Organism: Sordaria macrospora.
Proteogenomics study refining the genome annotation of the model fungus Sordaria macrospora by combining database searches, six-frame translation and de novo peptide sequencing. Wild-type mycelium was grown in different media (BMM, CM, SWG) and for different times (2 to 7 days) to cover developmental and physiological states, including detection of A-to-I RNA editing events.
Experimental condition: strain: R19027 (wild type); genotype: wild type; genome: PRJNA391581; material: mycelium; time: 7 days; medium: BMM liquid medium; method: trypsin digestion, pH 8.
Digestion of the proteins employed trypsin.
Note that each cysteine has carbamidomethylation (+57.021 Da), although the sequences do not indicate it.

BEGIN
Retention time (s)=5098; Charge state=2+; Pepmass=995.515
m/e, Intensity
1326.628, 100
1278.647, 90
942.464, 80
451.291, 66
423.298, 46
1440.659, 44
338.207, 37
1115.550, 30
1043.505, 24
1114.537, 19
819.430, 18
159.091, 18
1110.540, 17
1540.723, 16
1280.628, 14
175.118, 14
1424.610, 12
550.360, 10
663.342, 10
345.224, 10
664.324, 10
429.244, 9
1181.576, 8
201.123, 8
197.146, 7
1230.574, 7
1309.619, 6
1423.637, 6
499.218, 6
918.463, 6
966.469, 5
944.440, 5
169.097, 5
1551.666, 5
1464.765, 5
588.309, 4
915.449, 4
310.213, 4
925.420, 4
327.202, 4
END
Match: [Gln->pyro-Glu]-QLLIVNPDATPQEQDAVR (prob. 99%)
Modified residues: cyclisation to pyroglutamate on the N-terminus
Calculated monoisotopic mass: 1989.0167 Da
Backbone bonds with an ion: 10 of 17
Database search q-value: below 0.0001
Source protein: t-SNARE coiled-coil homology domain-containing protein (SMACR_07823, A0A8S8ZLB6)
Observed mass: 1989.015 Da
Stretches of unproven order: Q1-L3, P7-D8, P11-E13, Q14-D15, A16-V17
Fragment matches:
y1 175.118
a3 310.213
int IVN 327.202
b3 338.207
y3 345.224
a4 423.298
b4 451.291
b5 550.360
y5 588.309
y8 942.464
y9 1043.505
y10 1114.537
y12 1326.628
y13-NH3 1423.637
y13 1440.659